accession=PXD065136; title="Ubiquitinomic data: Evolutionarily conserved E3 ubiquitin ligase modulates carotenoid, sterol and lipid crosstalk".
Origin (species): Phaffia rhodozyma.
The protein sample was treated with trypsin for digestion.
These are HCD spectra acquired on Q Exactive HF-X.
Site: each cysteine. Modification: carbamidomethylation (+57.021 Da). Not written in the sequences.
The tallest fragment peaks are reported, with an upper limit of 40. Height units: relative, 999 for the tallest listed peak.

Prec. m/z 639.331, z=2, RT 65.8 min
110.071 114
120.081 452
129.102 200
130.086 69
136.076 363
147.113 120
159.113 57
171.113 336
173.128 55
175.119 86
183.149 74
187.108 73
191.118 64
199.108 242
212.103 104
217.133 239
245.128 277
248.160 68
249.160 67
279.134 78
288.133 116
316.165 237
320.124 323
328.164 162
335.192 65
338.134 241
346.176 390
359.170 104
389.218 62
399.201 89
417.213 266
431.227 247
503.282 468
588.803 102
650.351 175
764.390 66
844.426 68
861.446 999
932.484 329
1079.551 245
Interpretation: TPFAPNFPASTK [0.99]
Modified residues: none; Chemical formula: C60H88N14O17; Explained intensity: 78%; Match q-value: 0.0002; Species: Phaffia rhodozyma
Fragment assignments:
110.071 114 unassigned
120.081 452 Imm-F
129.102 200 y1-H2O+
130.086 69 y1-NH3+
136.076 363 unassigned
147.113 120 y1+
159.113 57 unassigned
171.113 336 a2+
173.128 55 unassigned
175.119 86 unassigned
183.149 74 unassigned
187.108 73 unassigned
191.118 64 unassigned
199.108 242 b2+
212.103 104 internal-PN
217.133 239 internal-PF-CO
245.128 277 internal-PF
248.160 68 y2+
249.160 67 unassigned
279.134 78 unassigned
288.133 116 unassigned
316.165 237 internal-PFA
320.124 323 unassigned
328.164 162 b3-H2O+
335.192 65 y3+
338.134 241 unassigned
346.176 390 b3+
359.170 104 internal-PNF
389.218 62 a4+
399.201 89 b4-H2O+
417.213 266 b4+
431.227 247 y8++
503.282 468 y5+
588.803 102 y11++
650.351 175 y6+
764.390 66 y7+
844.426 68 y8-NH3+
861.446 999 y8+
932.484 329 y9+
1079.551 245 y10+